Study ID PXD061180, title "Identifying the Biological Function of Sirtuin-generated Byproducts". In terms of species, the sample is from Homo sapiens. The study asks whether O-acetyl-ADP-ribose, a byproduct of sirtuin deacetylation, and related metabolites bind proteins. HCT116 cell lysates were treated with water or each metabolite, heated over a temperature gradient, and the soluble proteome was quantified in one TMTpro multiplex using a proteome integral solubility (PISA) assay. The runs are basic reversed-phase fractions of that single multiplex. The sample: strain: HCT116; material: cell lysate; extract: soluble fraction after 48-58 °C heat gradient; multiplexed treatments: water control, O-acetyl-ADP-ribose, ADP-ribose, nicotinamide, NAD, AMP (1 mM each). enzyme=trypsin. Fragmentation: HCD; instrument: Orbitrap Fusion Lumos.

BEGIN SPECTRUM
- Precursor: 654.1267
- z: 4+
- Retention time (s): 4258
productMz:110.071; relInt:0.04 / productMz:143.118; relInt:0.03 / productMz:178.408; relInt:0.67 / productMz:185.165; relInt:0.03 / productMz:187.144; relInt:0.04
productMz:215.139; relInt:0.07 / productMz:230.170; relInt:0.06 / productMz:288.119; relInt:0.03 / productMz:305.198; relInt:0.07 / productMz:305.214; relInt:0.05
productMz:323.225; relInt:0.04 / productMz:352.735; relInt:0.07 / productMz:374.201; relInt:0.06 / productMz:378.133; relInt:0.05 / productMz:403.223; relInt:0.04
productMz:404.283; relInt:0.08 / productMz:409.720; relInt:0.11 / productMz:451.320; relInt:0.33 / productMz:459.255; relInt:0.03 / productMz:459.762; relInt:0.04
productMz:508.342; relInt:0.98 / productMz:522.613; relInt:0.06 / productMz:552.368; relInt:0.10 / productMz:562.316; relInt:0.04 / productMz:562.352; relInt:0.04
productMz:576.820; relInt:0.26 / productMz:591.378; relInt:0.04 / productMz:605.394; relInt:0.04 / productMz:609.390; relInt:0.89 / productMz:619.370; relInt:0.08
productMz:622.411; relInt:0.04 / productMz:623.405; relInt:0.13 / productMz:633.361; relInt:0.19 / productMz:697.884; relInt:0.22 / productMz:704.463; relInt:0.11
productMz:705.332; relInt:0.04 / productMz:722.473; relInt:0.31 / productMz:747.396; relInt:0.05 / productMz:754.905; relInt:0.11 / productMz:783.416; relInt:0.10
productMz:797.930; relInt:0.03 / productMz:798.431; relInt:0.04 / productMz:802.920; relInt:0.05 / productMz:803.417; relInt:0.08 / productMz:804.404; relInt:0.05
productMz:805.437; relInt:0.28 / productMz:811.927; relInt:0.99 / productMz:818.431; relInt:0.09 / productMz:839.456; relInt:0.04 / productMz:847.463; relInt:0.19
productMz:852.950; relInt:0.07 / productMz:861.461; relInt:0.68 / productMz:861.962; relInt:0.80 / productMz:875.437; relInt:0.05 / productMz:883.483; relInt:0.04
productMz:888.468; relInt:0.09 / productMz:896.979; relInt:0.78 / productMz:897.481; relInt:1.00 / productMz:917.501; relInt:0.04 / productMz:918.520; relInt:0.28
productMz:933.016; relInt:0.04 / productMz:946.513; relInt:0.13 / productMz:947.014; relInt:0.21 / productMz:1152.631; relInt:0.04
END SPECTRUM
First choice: [TMTpro]-VSAQDLPHIENGGVAVLTGK[TMTpro], probability 0.99
Mass error: -0.2 ppm; Matched intensity: 80%; Bond coverage: 16 of 19; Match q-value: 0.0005; Precursor neutral mass: 2612.478 Da; Order not shown by the fragments: S2-A3, Q4-D5, P7-H8
Annotated peaks: imm(H) = 110.071, internal LT-CO = 187.144, internal LT = 215.139, y(3)++ = 305.198, tag ion = 305.214, y(4)-H2O++ = 352.735, b(1) = 404.283, y(1) = 451.320, y(2) = 508.342, b(3) = 562.352, b(8)++ = 576.820, y(3)-H2O = 591.378, y(3) = 609.390, b(9)++ = 633.361, b(10)++ = 697.884, y(4)-H2O = 704.463, y(4) = 722.473, b(11)++ = 754.905, b(12)++ = 783.416, b(13)-H2O++ = 802.920, b(13)-NH3++ = 803.417, b(5) = 805.437, b(13)++ = 811.927, b(14)-NH3++ = 852.950, b(14)++ = 861.461, b(14)++ 13C = 861.962, b(15)-NH3++ = 888.468, b(15)++ = 896.979, b(15)++ 13C = 897.481, b(6) = 918.520, b(16)++ = 946.513, b(16)++ 13C = 947.014, b(8) = 1152.631